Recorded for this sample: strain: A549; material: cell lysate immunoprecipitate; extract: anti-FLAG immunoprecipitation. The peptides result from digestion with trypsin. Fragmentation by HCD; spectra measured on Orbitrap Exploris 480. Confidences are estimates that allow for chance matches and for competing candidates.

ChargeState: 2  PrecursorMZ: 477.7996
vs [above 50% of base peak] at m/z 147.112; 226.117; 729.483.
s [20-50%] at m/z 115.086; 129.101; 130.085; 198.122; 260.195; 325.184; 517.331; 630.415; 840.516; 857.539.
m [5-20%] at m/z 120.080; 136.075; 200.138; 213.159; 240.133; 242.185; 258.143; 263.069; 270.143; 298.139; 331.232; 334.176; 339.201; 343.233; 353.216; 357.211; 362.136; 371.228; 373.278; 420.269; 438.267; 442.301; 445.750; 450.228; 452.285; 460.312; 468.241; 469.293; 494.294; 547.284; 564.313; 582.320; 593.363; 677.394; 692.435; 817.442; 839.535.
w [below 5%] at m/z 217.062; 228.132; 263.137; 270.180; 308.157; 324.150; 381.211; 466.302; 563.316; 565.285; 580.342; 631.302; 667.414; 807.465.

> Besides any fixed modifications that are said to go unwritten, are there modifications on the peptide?
None to report.

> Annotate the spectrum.
226.117 is b2, 147.112 is y1, 729.483 is y7, 129.101 is y1-H2O, 630.415 is y6, 130.085 is y1-NH3, 260.195 is y2, 325.184 is b3, 517.331 is y5, 198.122 is a2, 857.539 is y8, 840.516 is y8-NH3, 258.143 is internal LGS, 371.228 is internal LGSI, 582.320 is b6, 240.133 is internal LGS-H2O, 357.211 is internal VLGS, 420.269 is y8-H2O²⁺, 564.313 is b6-H2O, 677.394 is b7-H2O, 373.278 is y3, 242.185 is y2-H2O, 442.301 is y4-H2O, 213.159 is internal VL, 438.267 is b4, 839.535 is y8-H2O, 460.312 is y4, 200.138 is internal QV-CO, 228.132 is internal QV, 270.180 is internal VLG, 308.157 is b3-NH3

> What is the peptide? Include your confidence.
PQVLGSILK
Assignment confidence: 0.99
Next best: none

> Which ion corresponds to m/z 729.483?
The signal at m/z 729.483 is annotated y7: the last 7 residues (VLGSILK), charge 1+.

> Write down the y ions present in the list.
y1, y2, y3, y4, y5, y6, y7 and y8.